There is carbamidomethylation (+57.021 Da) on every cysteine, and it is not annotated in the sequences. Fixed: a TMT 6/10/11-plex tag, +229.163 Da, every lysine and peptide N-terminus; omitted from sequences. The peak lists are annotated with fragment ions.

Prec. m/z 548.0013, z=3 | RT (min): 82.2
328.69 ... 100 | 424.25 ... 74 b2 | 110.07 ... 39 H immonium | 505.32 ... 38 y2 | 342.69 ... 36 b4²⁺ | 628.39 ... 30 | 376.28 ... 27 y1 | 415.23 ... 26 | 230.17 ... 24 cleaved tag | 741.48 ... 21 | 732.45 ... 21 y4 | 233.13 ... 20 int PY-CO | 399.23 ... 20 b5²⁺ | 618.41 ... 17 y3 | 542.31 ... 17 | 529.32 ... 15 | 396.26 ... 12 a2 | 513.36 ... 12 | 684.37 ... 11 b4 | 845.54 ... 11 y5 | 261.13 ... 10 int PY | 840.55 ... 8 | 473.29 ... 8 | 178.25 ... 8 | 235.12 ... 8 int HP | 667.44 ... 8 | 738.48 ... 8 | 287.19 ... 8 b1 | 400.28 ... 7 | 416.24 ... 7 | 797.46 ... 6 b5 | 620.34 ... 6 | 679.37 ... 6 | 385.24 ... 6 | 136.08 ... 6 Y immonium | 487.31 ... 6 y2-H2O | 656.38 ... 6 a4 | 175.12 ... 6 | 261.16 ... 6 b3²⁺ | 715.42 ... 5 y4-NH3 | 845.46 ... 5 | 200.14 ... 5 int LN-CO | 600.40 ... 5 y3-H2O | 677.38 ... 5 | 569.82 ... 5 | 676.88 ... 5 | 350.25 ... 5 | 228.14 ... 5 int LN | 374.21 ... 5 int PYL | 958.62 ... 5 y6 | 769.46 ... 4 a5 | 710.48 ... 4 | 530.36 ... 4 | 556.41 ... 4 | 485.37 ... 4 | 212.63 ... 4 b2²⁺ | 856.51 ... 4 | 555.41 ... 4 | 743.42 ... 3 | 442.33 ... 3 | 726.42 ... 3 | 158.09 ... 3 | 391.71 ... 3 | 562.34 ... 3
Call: GHPYLLNIEK
Match confidence: very strong
Elemental formula: C71[13C]8H126N16[15N]2O19
Precursor error: +10.0 ppm
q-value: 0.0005
Protein match: Radical SAM domain protein (Dhaf_0109, B8FZ95)
Protein positions: 16-25
Observed mass: 1640.982 Da

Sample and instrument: Origin (species): Desulfitobacterium hafniense DCB-2. enzyme=trypsin. For these measurements the instrument was Orbitrap Fusion Lumos and fragmentation was done by HCD.